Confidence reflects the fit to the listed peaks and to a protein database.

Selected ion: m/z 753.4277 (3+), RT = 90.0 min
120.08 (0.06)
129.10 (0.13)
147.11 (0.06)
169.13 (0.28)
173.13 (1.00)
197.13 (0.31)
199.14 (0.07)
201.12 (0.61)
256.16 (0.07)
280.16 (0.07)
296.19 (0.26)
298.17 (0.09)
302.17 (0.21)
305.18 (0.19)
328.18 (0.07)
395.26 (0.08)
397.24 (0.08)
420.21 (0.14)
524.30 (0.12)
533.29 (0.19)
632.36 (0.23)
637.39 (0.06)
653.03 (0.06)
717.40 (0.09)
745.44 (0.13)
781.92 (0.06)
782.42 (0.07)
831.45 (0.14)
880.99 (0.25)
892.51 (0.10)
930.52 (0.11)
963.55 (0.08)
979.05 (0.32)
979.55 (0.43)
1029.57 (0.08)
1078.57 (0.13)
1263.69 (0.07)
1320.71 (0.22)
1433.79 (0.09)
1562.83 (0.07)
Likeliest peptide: SLTPVVVELGGKDAFIVLDSAK
Confidence: 99%
Alternative assignments: nothing close
Modifications: none | Formula: C103H172N24O32 | Theoretical neutral mass: 2257.2569 Da | Error: +1.9 ppm | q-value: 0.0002 | From protein: Putative aldehyde dehydrogenase-like protein YHR039C (MSC7, P38694) | Location: 347-368 | Stretches of unproven order: S1-L2, G11-K12, S20-A21
Peak annotations:
173.13 a2+
201.12 b2+
979.55 y19++ M+1
979.05 y19++
197.13 int(PV)
169.13 int(PV-CO)
296.19 int(PVV)
880.99 y17++
632.36 y6+
1320.71 y13+
302.17 b3+
533.29 y5+
305.18 y3+
831.45 y16++
420.21 y4+
129.10 y1-H2O+
1078.57 y10+
745.44 y7+
524.30 int(PVVVE)
930.52 y18++
892.51 y8+
298.17 int(TPV)
717.40 y14++
1433.79 y14+
395.26 int(PVVV)
397.24 int(TPVV)
963.55 y9+
1029.57 y20++
280.16 int(TPV-H2O)
1562.83 y15+
1263.69 y12+
782.42 y15++ M+1
199.14 int(VV)
328.18 int(VVE)
147.11 y1+
781.92 y15++
637.39 int(PVVVEL)
653.03 y19+++
120.08 immonium F

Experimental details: This sample is of Saccharomyces cerevisiae origin. Experimental condition: strain: BY4742 derivative; material: purified oligosaccharyltransferase complex; genotype: OST3 complex only (ost6 deletion, OST3 overexpression, OST4-1D4 tag); extract: tryptic peptides, EndoH deglycosylated. The digest was prepared with trypsin. Data were collected with HCD fragmentation on Q Exactive.